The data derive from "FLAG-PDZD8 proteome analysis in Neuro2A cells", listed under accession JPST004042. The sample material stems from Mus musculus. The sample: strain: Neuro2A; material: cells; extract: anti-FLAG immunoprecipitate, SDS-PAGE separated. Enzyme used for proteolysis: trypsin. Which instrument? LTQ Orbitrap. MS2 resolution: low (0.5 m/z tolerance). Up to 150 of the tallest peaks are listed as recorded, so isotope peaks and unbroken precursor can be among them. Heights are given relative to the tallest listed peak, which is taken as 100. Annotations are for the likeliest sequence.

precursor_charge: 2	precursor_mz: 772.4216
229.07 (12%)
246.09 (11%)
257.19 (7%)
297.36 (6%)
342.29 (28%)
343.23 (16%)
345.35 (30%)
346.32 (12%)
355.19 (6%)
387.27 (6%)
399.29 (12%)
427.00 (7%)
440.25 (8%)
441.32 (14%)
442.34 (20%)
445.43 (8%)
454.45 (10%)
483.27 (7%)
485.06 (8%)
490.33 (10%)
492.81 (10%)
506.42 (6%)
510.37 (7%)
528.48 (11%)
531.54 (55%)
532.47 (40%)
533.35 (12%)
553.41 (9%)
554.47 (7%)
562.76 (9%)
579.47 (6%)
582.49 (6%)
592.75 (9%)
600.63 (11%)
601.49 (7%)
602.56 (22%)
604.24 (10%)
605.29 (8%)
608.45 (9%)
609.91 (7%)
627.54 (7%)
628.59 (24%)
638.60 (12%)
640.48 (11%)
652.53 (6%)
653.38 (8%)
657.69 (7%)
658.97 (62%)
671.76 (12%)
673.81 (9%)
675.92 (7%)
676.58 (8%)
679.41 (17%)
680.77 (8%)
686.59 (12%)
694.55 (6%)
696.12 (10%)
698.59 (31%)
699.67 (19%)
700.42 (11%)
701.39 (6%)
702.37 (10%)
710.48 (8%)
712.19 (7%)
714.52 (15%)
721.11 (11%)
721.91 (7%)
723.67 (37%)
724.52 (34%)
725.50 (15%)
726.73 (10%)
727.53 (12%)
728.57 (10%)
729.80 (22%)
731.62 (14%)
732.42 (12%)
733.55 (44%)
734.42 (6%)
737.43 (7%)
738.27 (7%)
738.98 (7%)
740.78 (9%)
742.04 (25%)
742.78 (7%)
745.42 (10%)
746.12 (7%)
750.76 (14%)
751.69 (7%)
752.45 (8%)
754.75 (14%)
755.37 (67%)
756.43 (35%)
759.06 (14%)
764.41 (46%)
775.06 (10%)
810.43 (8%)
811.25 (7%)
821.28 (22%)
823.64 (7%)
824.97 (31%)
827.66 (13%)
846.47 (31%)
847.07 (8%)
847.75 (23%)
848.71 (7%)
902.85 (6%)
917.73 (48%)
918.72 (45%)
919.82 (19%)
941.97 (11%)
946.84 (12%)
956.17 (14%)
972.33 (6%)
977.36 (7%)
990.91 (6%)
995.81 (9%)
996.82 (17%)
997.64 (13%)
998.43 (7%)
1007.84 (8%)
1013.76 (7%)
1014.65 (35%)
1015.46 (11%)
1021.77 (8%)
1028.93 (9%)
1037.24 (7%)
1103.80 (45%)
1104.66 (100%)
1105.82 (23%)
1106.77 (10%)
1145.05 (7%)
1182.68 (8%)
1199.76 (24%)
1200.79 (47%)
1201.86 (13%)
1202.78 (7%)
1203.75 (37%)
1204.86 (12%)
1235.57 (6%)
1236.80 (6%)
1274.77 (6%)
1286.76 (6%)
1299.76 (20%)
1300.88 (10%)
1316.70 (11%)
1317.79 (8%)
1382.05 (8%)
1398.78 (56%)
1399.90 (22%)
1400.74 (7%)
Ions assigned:
| m/z | ion |
|---|---|
| 345.35 | y3 |
| 531.54 | y4 |
| 731.62 | y6 |
| 846.47 | y7 |
| 917.73 | y8 |
| 1103.80 | y9 |
| 342.29 | b3 |
| 441.32 | b4 |
| 698.59 | b6 |
| 1013.76 | b9 |
| 1199.76 | b10 |
Peptide call: DILVE[Carbamidomethyl]ADSLWVVK
Certainty: 40%
Observed mass: 1542.829 Da